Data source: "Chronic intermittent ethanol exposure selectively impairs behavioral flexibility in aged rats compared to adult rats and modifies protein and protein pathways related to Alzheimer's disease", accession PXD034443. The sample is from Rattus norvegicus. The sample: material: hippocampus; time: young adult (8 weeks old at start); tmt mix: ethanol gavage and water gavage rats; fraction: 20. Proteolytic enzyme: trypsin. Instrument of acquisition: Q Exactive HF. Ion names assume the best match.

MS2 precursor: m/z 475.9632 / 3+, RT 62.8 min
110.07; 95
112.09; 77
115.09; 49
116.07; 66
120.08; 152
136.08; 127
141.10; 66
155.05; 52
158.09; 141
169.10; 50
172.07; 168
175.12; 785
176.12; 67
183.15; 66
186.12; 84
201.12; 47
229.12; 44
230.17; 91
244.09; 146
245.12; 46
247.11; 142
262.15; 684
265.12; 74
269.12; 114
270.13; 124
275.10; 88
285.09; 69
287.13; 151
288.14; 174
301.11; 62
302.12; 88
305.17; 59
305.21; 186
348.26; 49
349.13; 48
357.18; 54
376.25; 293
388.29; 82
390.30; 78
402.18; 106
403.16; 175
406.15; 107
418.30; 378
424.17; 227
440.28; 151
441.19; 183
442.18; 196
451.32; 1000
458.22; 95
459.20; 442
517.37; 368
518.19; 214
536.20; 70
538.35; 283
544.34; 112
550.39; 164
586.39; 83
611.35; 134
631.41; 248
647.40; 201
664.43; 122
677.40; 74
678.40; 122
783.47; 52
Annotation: y1+ at 451.32, y2+ at 611.35, b1+ at 418.30, b2+ at 517.37, b3+ at 631.41, a1+ at 390.30, internal-NLAC[+57.0215] at 459.20, cleaved tag at 305.21
Peptide call: [+304.2071]-IVNLAC[+57.0215]K[+304.2071]
Est. probability: 90%
PTMs: a TMTpro tag on the N-terminus, carbamidomethylation on C6 and a TMTpro tag on K7; Precursor mass error: +0.5 ppm; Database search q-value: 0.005; Protein's organism: Rattus norvegicus; Observed mass: 1424.868 Da